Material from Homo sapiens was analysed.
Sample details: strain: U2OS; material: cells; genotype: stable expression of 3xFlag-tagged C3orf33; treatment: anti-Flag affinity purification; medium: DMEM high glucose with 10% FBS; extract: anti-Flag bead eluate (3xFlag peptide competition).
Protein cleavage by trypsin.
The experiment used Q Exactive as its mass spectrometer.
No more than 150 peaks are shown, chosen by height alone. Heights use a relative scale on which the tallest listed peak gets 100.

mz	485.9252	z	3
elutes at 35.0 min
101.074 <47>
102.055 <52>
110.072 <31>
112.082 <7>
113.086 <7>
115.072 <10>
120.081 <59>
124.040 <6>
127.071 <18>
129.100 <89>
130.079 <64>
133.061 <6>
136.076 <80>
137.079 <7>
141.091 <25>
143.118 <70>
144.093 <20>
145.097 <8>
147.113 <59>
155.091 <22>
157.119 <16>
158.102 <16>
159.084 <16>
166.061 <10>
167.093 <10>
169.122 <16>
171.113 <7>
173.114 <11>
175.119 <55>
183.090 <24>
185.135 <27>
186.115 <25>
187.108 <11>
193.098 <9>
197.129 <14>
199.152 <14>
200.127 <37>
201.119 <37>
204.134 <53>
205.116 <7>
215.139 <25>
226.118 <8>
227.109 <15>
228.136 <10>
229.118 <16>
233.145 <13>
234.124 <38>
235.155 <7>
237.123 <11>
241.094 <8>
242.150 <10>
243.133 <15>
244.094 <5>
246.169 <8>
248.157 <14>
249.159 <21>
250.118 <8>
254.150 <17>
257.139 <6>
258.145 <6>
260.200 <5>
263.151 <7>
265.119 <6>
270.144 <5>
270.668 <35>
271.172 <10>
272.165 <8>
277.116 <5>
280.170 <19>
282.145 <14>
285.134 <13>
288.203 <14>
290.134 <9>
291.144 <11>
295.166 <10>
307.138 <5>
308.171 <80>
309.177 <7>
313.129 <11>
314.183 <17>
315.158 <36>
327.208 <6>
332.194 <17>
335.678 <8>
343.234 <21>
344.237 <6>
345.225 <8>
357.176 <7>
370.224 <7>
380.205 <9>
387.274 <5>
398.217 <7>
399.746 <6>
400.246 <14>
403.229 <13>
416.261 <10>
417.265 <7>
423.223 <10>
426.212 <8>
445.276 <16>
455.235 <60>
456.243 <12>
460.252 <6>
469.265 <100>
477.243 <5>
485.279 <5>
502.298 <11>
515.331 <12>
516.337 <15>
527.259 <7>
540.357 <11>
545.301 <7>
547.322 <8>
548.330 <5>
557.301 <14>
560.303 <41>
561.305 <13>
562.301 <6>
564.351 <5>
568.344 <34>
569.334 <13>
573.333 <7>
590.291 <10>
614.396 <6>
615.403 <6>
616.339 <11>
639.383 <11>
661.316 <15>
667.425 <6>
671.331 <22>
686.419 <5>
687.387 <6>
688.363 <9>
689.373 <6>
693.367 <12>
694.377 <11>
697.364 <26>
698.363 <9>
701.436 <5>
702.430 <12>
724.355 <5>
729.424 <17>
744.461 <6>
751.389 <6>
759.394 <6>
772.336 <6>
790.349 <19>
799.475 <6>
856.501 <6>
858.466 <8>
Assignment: (cam)-IHFIEAQDLQGK
Reliability: 0.75
Runners-up: IH(cam)FIEAQDLQGK 0.15
The fragments leave the site open.
Neutral mass: 1454.754 Da
Marked peaks (first sequence): 102.055 Imm-E, 110.072 Imm-H, 120.081 Imm-F, 143.118 a1+, 147.113 y1+, 171.113 b1+, 187.108 y2-NH3+, 204.134 y2+, 308.171 b2+, 309.177 b2+ iso1, 314.183 y3-H2O+, 332.194 y3+, 335.678 y6-H2O++, 357.176 internal-QDL, 380.205 y7++, 398.217 internal-HFI, 445.276 y4+, 455.235 b3+, 456.243 b3+ iso1, 527.259 internal-HFIE, 560.303 y5+, 561.305 y5+ iso1, 671.331 y6-NH3+, 688.363 y6+, 689.373 y6+ iso1, 697.364 b5+, 698.363 b5+ iso1, 759.394 y7+